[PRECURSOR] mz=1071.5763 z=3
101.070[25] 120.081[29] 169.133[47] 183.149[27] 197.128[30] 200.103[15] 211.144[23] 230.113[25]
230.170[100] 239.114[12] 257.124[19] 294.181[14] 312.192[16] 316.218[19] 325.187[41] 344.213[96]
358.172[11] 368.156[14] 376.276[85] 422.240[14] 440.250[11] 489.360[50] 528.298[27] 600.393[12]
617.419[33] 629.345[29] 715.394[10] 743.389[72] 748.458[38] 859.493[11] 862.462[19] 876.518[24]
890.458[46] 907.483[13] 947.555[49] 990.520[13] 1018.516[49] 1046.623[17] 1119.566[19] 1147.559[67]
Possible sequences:
1) [TMT6plex]-NPSTNFQEPVQPLTQQQVAQMQLK[TMT6plex] (confidence 0.99)
PTMs: a TMT 6/10/11-plex tag on the N-terminus and a TMT 6/10/11-plex tag on K24
Formula: C135[13C]8H232N36[15N]2O43S
Share of listed intensity explained: 97%
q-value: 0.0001
Protein match: Spermidine synthase (SRM, P19623)
Stretches of unproven order: P2-S3, P9-Q17
Peaks accounted for: immonium Q = 101.070, immonium F = 120.081, int(PV-CO) = 169.133, int(PL-CO) = 183.149, int(PV) = 197.128, int(AQ) = 200.103, int(PL) = 211.144, int(TQ) = 230.113, tag ion = 230.170, int(QQ) = 257.124, int(PLT-H2O) = 294.181, int(PLT) = 312.192, a1 = 316.218, int(PVQ) = 325.187, b1 = 344.213, int(TQQ) = 358.172, y1 = 376.276, int(PVQP) = 422.240, int(QPLT) = 440.250, y2 = 489.360, b3 = 528.298, y3-NH3 = 600.393, y3 = 617.419, b4 = 629.345, a5 = 715.394, b5 = 743.389, y4 = 748.458, y5-NH3 = 859.493, a6 = 862.462, y5 = 876.518, b6 = 890.458, y6 = 947.555, a7 = 990.520, b7 = 1018.516, y7 = 1046.623, a8 = 1119.566, b8 = 1147.559

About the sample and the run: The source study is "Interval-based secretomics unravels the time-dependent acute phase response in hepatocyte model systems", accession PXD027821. The sample material stems from Homo sapiens. Sample conditions: material: secretome (cell culture supernatant). The proteins had been digested by trypsin. Acquisition instrument: Q Exactive.